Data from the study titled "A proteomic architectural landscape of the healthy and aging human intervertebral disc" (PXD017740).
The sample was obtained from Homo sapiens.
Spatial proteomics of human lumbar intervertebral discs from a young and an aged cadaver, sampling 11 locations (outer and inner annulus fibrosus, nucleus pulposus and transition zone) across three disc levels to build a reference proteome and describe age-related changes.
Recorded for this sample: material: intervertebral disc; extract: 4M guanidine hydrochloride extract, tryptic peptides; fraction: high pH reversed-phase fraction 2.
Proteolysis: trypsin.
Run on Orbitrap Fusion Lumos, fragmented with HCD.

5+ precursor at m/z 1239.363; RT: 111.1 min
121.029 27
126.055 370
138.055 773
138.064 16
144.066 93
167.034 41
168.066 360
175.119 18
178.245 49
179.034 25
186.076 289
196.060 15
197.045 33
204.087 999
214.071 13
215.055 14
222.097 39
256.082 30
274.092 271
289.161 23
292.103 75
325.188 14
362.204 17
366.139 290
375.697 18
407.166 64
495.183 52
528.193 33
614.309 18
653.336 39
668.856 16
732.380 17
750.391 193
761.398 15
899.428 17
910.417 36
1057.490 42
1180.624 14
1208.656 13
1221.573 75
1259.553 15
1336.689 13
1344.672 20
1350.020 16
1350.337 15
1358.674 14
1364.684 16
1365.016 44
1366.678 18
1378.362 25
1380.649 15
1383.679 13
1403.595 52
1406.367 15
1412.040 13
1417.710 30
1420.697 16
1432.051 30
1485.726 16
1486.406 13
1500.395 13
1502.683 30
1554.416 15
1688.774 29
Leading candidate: VPGGLAEHKYIQVVYLHNNNISVVGSSDFC(cam)PPGHNTK with an N-glycan of about 2143 Da, composition not settled, taking the precursor as the M+2 isotope peak - probable, 90%
Explained peaks:
- ox HexNAc fragment, 138.055
- ox HexNAc fragment, 144.066
- ox HexNAc-2H2O, 168.066
- ox HexNAc-H2O, 186.076
- ox HexNAc, 204.087
- internal-PGGL, 325.188
- y3, 362.204
- ox HexHexNAc, 366.139
- y7^2, 375.697
- ox Hex2HexNAc, 528.193
- y6, 653.336
- y7-18, 732.380
- y7, 750.391
- b8, 761.398
- y8, 910.417
- y9, 1057.490
- b21^2, 1180.624
- y11, 1259.553
- Y0^3, 1350.020
- y13, 1403.595
- Y1^3, 1417.710
- y14, 1502.683
- y16, 1688.774